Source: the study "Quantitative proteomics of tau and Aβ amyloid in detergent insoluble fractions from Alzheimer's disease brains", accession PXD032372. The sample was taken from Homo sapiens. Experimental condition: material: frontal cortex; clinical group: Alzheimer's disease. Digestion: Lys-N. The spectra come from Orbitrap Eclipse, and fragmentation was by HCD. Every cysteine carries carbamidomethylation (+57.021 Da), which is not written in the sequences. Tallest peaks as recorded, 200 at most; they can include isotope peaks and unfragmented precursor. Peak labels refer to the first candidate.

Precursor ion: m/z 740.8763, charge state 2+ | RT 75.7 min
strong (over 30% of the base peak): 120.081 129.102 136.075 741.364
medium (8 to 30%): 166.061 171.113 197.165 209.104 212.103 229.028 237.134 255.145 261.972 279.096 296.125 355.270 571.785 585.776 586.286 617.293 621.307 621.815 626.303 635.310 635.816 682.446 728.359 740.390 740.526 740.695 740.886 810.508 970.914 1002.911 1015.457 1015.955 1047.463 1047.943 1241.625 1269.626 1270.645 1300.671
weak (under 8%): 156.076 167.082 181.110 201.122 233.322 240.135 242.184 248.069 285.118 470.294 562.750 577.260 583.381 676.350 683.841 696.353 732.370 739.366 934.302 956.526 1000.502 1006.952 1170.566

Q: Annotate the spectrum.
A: y2 296.125, b2 242.184, b3 355.270, b4 470.294, b5 583.381, b6 682.446, b7 810.508, y2-NH3 279.096, parent-NH3^2+ 732.370, immonium Y 136.075

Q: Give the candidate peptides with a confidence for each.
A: KLLDLVQQSCNY (prob. 0.99)

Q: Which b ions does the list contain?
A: b2, b3, b4, b5, b6 and b7.

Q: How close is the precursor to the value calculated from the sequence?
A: Calc. m/z 740.8769, error -0.8 ppm.

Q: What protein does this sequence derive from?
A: NHP2-like protein 1 (SNU13, P55769), residues 21 to 32.

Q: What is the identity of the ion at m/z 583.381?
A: m/z 583.381 represents b5, namely the first 5 residues (KLLDL), charge 1+.